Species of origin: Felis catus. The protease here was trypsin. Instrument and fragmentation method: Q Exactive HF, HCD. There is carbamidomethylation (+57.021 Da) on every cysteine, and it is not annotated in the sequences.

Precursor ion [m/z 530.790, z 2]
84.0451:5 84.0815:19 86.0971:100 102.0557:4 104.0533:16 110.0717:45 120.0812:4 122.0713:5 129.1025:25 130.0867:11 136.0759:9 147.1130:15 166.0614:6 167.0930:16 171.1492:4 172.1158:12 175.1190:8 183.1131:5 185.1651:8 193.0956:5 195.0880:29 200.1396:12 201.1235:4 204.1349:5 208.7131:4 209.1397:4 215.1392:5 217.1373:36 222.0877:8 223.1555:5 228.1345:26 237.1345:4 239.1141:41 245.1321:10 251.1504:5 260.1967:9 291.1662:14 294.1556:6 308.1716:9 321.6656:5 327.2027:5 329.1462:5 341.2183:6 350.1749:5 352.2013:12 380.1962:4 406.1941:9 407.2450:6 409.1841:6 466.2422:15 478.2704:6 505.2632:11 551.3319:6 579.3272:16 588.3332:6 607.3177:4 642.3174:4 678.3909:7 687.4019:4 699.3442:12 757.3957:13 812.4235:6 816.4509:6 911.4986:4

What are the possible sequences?
MLEVAAADIK
Estimated probability: 0.99

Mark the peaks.
y1	147.1130
y2	260.1967
y6	588.3332
y7	687.4019
y8	816.4509
b2	245.1321
y1-H2O	129.1025
y1-NH3	130.0867
a2	217.1373
int AAAD	329.1462
E-H2O immonium	84.0451
K-NH3 immonium	84.0815
L/I immonium	86.0971
E immonium	102.0557
M immonium	104.0533

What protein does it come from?
Cytosolic non-specific dipeptidase (CNDP2, A0ABI7X4T6), residues 44 to 53.

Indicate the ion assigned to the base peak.
Assignment for m/z 86.0971: L/I immonium, i.e. the immonium ion of leucine or isoleucine.